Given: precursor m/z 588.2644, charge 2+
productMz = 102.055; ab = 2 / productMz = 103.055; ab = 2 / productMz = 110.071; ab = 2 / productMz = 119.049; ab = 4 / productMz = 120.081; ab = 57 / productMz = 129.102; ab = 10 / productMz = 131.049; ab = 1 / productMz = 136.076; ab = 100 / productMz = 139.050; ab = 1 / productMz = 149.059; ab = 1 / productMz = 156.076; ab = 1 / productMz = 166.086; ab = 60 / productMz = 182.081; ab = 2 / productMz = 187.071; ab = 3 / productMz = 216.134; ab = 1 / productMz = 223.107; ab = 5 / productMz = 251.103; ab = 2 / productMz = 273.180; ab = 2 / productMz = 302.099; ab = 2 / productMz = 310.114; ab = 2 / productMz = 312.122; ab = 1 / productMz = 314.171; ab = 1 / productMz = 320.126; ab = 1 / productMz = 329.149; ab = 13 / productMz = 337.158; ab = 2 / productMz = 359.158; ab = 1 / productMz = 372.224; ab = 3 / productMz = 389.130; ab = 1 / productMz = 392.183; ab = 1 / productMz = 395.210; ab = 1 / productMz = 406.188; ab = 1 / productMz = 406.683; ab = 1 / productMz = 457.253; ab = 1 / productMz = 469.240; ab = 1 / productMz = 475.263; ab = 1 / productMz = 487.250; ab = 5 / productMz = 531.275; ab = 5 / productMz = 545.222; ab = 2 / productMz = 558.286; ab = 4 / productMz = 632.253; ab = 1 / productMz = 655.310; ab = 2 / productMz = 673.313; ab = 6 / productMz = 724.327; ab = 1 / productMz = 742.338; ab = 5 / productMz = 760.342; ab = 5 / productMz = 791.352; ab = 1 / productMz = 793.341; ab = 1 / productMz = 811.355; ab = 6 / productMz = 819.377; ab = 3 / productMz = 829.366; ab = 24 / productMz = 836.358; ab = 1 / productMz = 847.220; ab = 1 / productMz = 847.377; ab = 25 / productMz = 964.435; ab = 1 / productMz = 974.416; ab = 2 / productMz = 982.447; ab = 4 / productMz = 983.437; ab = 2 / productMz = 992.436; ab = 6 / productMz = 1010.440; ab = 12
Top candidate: KSGVDADSSYF - 99%
Calculated mass: 1174.5142 Da
Share of listed intensity explained: 84%
Bonds covered: 8 of 10
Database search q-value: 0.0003
Measured neutral mass: 1174.514 Da
Stretches of unproven order: K1-S2, G3-V4
Labelled peaks:
120.08: Imm-F
136.08: Imm-Y
166.09: y1
187.07: int DA
216.13: b2
223.11: int SY-CO
251.10: int SY
302.10: int DAD
329.15: y2
337.16: b7++
359.16: int SGVD
372.22: b4
389.13: int DADS
469.24: b5-H2O
487.25: b5
558.29: b6
673.31: b7
742.34: b8-H2O
760.34: b8
819.38: a9
829.37: b9-H2O
847.38: b9
982.45: a10
992.44: b10-H2O
1010.44: b10

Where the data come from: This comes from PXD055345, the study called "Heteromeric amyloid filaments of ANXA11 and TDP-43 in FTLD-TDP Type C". The sample was prepared from Homo sapiens. Conditions of this sample: material: prefrontal cortex, sarkosyl-insoluble filament extract; clinical group: FTLD-TDP type C; extract: sarkosyl-insoluble, chymotrypsin digest; fraction: 1. The protease here was chymotrypsin. The fragmentation method was HCD, and the measurements were made on Q Exactive Plus.